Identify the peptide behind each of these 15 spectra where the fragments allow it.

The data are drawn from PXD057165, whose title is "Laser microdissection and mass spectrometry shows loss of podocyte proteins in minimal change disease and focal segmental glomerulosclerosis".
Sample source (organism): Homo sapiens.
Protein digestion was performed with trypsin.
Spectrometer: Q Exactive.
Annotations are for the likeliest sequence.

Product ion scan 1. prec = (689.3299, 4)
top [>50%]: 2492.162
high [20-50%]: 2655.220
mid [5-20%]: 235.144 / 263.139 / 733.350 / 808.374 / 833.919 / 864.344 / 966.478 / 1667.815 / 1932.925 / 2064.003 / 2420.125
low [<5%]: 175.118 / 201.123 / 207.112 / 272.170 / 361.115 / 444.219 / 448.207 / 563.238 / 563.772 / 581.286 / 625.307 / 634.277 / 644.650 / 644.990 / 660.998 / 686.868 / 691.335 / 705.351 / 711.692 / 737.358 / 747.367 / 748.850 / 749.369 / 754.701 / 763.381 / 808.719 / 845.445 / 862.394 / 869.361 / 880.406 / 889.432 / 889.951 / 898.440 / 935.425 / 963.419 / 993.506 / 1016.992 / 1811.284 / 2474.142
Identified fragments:
- y22, 2492.16
- y23, 2655.22
- a2, 235.14
- y15 2+, 833.92
- b2, 263.14
- y17 2+, 966.48
- y18 2+, 1016.99
- y16-NH3 2+, 889.43
- y17 3+ isotope, 644.99
- y22-H2O, 2474.14
- y7, 869.36
- int. VT, 201.12
- y13 2+, 748.85
- y17 3+, 644.65
- y12 2+, 705.35
- y9 2+, 563.77
- int. AC(+57.02)E, 361.12
Peptide: VYAC(+57.02)EVTHQGLSSPVTK(+28.03)SFNRGEC(+57.02) [very low]
Measured neutral mass: 2753.290 Da

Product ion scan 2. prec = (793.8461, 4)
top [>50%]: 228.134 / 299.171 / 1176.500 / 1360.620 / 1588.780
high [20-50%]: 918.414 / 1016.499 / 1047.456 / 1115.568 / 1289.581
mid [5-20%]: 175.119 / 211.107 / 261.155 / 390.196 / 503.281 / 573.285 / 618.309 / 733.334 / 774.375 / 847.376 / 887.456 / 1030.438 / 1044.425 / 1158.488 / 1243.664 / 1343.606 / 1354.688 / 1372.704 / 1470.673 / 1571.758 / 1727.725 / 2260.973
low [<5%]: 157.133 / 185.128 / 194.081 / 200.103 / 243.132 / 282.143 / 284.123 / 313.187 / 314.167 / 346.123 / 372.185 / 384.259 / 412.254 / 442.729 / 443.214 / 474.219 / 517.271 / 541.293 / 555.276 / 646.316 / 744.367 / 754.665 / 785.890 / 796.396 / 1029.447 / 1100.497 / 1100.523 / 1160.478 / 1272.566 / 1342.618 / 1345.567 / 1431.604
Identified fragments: none made
Peptide: none found
Measured neutral mass: 3171.355 Da

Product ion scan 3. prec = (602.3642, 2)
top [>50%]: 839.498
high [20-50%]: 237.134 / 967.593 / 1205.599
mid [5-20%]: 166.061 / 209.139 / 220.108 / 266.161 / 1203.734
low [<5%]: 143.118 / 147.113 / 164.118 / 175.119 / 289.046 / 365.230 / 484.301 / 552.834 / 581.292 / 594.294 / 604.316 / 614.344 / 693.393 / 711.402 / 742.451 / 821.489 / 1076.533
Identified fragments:
- y7, 839.50
- b2, 237.13
- y8, 967.59
- int. HK, 266.16
- a2, 209.14
- y7-H2O, 821.49
- b3, 365.23
- y8 2+, 484.30
- y6, 742.45
- int. PPK(+14.02)VQE, 693.39
- y9 2+, 552.83
- y1, 147.11
Peptide: VHKPPK(+14.02)VQEK [low]; alternatively VHKPPKVQE(+14.02)K [very low]
Positional isomers that this scan does not fully resolve.
Organism: Homo sapiens
Measured neutral mass: 1202.714 Da

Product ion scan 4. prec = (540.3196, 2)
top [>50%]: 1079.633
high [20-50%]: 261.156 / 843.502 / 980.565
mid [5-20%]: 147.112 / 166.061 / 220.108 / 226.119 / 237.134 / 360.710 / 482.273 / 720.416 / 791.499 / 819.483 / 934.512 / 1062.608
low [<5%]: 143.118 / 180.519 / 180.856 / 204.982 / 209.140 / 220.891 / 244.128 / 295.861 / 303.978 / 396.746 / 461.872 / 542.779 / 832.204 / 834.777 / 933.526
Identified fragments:
- precursor, 1079.63
- y7, 843.50
- y8, 980.57
- y2, 261.16
- b7, 819.48
- b2, 237.13
- b6, 720.42
- b6 2+, 360.71
- y1, 147.11
- y8-NH3 2+, 482.27
- y2-NH3, 244.13
- b8, 933.53
- a2, 209.14
Peptide: VHK(+14.02)INNVNK [fairly high]
Mods: methylation on K3
Matched intensity: 76%
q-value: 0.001
Organism: Homo sapiens
Measured neutral mass: 1078.625 Da
Order not shown by the fragments: K3-N6

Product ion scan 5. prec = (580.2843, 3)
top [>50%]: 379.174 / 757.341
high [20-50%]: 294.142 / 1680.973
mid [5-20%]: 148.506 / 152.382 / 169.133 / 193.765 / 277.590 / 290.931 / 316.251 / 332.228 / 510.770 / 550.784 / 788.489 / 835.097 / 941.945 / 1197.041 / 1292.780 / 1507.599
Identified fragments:
- y7, 757.34
- y7 2+, 379.17
- y5 2+, 294.14
Peptide: AGP(+15.99)VGPP(+15.99)GLGFP(+15.99)GP(+15.99)P(+15.99)GER [very low]; alternatively AGPVGP(+15.99)P(+15.99)GLGFP(+15.99)GP(+15.99)P(+15.99)GER [very low]
Positional isomers that this scan does not fully resolve.
Measured neutral mass: 1737.831 Da

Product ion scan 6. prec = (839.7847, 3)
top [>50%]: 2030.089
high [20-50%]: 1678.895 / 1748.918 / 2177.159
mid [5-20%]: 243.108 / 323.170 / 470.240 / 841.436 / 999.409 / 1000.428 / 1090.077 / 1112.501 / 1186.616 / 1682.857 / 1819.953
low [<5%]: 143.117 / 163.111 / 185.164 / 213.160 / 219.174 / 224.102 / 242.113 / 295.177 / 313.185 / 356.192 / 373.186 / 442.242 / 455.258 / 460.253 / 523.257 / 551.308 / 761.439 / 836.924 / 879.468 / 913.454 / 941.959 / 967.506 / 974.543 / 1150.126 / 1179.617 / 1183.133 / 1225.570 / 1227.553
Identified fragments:
- y21, 2030.09
- y22, 2177.16
- y18, 1748.92
- y19, 1819.95
- b5-H2O, 470.24
- b4-H2O, 323.17
- int. LV-CO, 185.16
- b3-H2O, 224.10
- int. LV, 213.16
- b3, 242.11
- int. AALG, 313.19
Peptide: GPSVFPLAPSSK(+28.03)STSGGTAALGC(+57.02)LVK [very low]
Measured neutral mass: 2516.332 Da

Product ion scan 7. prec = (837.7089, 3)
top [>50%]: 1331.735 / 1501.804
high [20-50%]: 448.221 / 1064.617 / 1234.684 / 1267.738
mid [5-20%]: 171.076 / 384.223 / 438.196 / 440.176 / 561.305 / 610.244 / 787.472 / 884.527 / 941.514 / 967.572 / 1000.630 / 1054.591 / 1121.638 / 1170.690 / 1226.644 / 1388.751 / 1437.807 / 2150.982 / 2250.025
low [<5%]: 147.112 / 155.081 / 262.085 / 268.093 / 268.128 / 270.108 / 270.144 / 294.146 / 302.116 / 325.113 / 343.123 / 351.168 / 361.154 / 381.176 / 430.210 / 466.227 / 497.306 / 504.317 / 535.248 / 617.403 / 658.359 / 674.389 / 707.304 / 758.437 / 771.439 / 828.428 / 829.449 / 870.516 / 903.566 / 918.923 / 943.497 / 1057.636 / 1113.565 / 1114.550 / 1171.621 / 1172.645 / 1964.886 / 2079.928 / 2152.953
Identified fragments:
- y4-H2O, 448.22
- y5-H2O, 561.31
- y20, 2250.03
- y19, 2150.98
- b2, 262.09
- y18, 2079.93
- y17, 1964.89
- y4, 466.23
- b3, 361.15
- y1, 147.11
Peptide: TC(+57.02)VADESAENC(+57.02)DK(+14.02)SLHTLFGDK [very low]; alternatively TC(+57.02)VADESAE(+14.02)NC(+57.02)DKSLHTLFGDK [very low]; alternatively TC(+57.02)VADE(+14.02)SAENC(+57.02)DKSLHTLFGDK [very low]; alternatively TC(+57.02)VADESAENC(+57.02)D(+14.02)KSLHTLFGDK [very low]
Positional isomers that this scan does not fully resolve.
Measured neutral mass: 2510.105 Da

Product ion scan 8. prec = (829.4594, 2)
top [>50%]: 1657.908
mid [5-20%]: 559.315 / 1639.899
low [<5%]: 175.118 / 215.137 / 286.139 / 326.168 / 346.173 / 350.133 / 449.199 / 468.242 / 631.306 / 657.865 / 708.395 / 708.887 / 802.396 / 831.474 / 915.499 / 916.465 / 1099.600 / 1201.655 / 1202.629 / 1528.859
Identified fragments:
- precursor, 1657.91
- y5, 559.32
- y13 2+, 708.40
- y11, 1201.66
- b10, 1099.60
- y8, 915.50
- y7, 802.40
- y14, 1528.86
- y1, 175.12
- a2, 215.14
- y12 2+, 657.87
- b3-H2O, 326.17
Peptide: ELTIGSK(+14.02)LQDAEIAR [fairly high]
Mods: methylation on K7
Matched intensity: 82%
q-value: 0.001
Organism: Homo sapiens
Measured neutral mass: 1656.904 Da
Order not shown by the fragments: G5-K7, Q9-D10, A11-A14

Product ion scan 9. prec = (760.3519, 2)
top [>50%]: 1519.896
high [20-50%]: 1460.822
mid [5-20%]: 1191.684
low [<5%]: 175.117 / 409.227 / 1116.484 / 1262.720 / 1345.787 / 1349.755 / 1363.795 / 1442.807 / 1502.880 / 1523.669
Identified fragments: none made
Peptide: unassigned
Measured neutral mass: 1518.689 Da

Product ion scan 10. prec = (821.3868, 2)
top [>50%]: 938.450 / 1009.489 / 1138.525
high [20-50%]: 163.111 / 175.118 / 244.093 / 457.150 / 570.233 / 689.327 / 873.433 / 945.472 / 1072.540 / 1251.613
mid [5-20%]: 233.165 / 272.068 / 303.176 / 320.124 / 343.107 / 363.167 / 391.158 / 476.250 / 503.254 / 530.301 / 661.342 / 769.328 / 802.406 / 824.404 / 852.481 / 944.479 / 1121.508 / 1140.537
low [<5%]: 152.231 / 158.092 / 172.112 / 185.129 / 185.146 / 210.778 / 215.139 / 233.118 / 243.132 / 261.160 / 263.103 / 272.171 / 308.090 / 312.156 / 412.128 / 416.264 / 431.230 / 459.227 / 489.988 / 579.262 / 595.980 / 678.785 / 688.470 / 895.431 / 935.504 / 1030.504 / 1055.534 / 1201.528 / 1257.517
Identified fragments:
- y9, 1138.53
- y8, 1009.49
- y7, 938.45
- y10, 1251.61
- b3, 244.09
- y1, 175.12
- y5, 661.34
- y2, 303.18
- y6, 824.40
- a4, 363.17
- y9-NH3, 1121.51
- int. GDF, 320.12
- int. FL-CO, 233.17
- b4, 391.16
- y4, 530.30
- int. DF, 263.10
- y3, 416.26
- int. FL, 261.16
- int. LE, 243.13
- int. LE-CO, 215.14
- y1-NH3, 158.09
Peptide: AGDFLEANYMNLQR [fairly high]
Mods: none
Matched intensity: 51%
Measured neutral mass: 1640.759 Da
Order not shown by the fragments: A1-D3

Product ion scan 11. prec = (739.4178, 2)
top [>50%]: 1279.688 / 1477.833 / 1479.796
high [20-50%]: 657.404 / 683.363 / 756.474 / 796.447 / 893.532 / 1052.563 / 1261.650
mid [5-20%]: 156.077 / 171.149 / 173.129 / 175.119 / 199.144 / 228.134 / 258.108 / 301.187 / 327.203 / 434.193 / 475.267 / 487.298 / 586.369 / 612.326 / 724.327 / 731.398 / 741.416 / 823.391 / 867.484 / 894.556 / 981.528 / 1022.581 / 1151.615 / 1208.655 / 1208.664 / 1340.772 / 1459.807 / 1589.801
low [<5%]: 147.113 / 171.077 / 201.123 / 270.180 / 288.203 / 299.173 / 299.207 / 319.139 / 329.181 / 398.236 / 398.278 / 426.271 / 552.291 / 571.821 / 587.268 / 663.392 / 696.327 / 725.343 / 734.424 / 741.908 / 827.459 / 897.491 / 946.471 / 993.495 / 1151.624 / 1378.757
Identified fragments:
- precursor, 1477.83
- y12, 1279.69
- y9, 1052.56
- y6, 796.45
- y5, 683.36
- y8, 981.53
- b4, 327.20
- y4, 612.33
- y7, 867.48
- a2, 171.15
- b2, 199.14
- y3, 475.27
- int. VAG, 228.13
- y11, 1208.66
- y1, 156.08
- y10, 1151.62
- y13, 1378.76
- a5, 398.28
- b5, 426.27
- int. NAL, 299.17
- a4, 299.21
- b3, 270.18
- y2, 319.14
Peptide: VVAGVANALAHK(+28.03)YH [fairly high]
Mods: dimethylation on K12
Matched intensity: 43%
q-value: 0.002
Measured neutral mass: 1476.821 Da
Order not shown by the fragments: none

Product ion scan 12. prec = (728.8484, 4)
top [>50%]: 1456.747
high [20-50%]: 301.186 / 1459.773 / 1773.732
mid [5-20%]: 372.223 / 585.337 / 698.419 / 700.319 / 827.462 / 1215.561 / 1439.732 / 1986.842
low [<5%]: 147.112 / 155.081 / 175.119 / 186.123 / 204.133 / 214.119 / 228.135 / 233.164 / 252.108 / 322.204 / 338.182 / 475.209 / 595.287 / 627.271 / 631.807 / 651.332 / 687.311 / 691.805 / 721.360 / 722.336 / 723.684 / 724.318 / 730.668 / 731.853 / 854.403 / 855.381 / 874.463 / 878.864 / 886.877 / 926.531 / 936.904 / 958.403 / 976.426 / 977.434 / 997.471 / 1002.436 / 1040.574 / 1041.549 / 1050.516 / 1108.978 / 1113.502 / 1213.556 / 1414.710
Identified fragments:
- y3, 301.19
- b16, 1773.73
- y8, 827.46
- b18, 1986.84
- y4, 372.22
- y6, 585.34
- y7, 698.42
- b12 2+, 700.32
- b17 2+, 936.90
- b16-NH3 2+, 878.86
- y10, 1040.57
- b9, 1113.50
- y9, 926.53
- y2-H2O, 186.12
- y2, 204.13
- y1, 147.11
- b12-NH3 2+, 691.81
- b2, 252.11
Peptide: NHKEEM(+15.99)SQLTGQN(+0.98)SGDVNVEINVAPGK [medium]; alternatively NHKEEM(+15.99)SQLTGQNSGDVN(+0.98)VEINVAPGK [very low]
Positional isomers that this scan does not fully resolve.
Measured neutral mass: 2911.364 Da

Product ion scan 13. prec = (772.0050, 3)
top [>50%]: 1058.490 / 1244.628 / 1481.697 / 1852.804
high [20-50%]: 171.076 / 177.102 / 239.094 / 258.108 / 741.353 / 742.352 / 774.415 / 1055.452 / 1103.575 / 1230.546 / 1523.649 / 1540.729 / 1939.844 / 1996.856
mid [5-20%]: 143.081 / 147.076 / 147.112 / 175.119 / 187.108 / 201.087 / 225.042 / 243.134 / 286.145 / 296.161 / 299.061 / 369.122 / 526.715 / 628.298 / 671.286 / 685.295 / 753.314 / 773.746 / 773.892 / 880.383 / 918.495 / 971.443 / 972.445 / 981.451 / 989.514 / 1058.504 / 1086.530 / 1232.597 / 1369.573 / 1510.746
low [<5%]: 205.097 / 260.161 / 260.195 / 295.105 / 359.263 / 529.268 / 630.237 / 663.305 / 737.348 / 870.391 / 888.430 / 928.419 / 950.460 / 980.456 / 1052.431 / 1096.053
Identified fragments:
- y18, 1852.80
- y10, 1058.49
- y21 2+, 1055.45
- y7, 741.35
- int. P(+15.99)GS, 258.11
- a2, 177.10
- y12, 1230.55
- y19, 1939.84
- y20, 1996.86
- y1, 175.12
- b14 2+, 685.30
- b14, 1369.57
- y6, 628.30
- y5 2+, 286.15
- y9-NH3, 928.42
- y17 2+, 870.39
- y8, 888.43
- b2, 205.10
Peptide: GFP(+15.99)GSP(+15.99)GSDIHGDP(+15.99)GFP(+15.99)GPP(+15.99)GER [medium]
Measured neutral mass: 2312.993 Da

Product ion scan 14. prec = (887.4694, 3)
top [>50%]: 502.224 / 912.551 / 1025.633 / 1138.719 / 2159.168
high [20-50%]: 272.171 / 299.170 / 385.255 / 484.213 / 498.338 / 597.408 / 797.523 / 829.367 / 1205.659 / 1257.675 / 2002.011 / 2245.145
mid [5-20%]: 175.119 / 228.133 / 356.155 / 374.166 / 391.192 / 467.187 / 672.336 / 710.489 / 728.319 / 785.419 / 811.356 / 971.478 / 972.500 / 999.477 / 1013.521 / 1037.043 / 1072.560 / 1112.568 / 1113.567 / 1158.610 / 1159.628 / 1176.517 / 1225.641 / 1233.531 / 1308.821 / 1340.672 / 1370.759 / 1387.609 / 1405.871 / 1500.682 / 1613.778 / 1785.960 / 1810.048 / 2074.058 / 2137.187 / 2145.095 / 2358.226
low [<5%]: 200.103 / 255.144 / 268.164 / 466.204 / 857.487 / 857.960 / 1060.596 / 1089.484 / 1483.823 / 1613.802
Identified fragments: none made
Peptide: unassigned
Measured neutral mass: 2659.386 Da

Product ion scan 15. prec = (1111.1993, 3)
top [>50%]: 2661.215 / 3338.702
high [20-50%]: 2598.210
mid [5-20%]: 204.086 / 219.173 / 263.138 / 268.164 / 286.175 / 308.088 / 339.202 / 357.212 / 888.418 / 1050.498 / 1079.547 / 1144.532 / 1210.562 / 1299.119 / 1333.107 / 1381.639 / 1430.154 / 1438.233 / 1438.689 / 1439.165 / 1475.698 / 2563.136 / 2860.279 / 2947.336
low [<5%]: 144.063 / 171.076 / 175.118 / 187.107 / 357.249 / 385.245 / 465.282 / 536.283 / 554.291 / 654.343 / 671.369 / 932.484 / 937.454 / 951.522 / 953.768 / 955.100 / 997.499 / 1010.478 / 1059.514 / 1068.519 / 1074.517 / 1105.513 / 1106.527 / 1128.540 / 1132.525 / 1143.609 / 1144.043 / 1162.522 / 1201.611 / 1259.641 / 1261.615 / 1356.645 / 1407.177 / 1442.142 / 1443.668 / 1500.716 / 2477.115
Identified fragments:
- y22, 2661.22
- b3-H2O, 268.16
- y25, 2947.34
- b3, 286.18
- y8, 1079.55
- int. SVVA, 357.21
- y23 2+, 1381.64
- y24-NH3 2+, 1430.15
- y19 2+, 1210.56
- b7, 671.37
- y20, 2477.12
- a4, 357.25
- b7-NH3, 654.34
- y1, 175.12
- b2, 187.11
- precursor-NH3 3+, 1105.51
- y9-CH4SO, 1143.61
- b4, 385.25
Peptide: VSVVANTPSGPVEAFDFDEYQPEM(+15.99)LEK(+14.02)FR [very low]; alternatively VSVVANTPSGPVEAFDFDEYQPE(+14.02)M(+15.99)LEKFR [very low]; alternatively VSVVANTPSGPVEAFDFDEYQPEM(+15.99)LE(+14.02)KFR [very low]
Positional isomers that this scan does not fully resolve.
Measured neutral mass: 3330.576 Da